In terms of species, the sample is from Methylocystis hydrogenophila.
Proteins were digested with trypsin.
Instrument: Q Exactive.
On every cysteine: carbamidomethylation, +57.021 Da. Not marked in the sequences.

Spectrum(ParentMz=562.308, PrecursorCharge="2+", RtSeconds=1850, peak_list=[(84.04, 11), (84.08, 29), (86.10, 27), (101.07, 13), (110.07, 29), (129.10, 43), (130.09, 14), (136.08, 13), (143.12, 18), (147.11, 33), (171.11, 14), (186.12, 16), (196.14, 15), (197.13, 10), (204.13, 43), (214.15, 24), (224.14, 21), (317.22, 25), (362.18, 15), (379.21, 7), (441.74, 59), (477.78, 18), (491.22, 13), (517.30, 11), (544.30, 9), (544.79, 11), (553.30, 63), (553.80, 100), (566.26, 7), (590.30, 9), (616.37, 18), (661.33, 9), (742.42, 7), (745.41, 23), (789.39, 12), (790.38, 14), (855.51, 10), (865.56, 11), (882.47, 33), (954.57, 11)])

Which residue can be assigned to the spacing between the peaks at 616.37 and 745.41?
For a gap of 129.04, the match is glutamate (E), with residue mass 129.04.

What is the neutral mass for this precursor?
1122.601 Da, found by subtracting 1.00728 from the m/z and multiplying the difference by 2.

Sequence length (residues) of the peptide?
Peptide length = 10 residues.

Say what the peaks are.
- imm(E-H2O), 84.04
- imm(K-NH3), 84.08
- imm(L/I), 86.10
- a1, 101.07
- imm(H), 110.07
- y1-H2O, 129.10
- y1-NH3, 130.09
- internal VA-CO, 143.12
- y1, 147.11
- internal VA, 171.11
- y2-H2O, 186.12
- y2, 204.13
- a2, 214.15
- b2-H2O, 224.14
- y3, 317.22
- b3-NH3, 362.18
- b3, 379.21
- y8++, 441.74
- b4-NH3, 491.22
- y5, 517.30
- precursor-H2O++, 553.30
- precursor-NH3++, 553.80
- b5-NH3, 590.30
- y6, 616.37
- b6-NH3, 661.33
- y7, 745.41
- b7-H2O, 789.39
- b7-NH3, 790.38
- y8, 882.47

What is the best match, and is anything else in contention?
QLHEVAELGK, 99%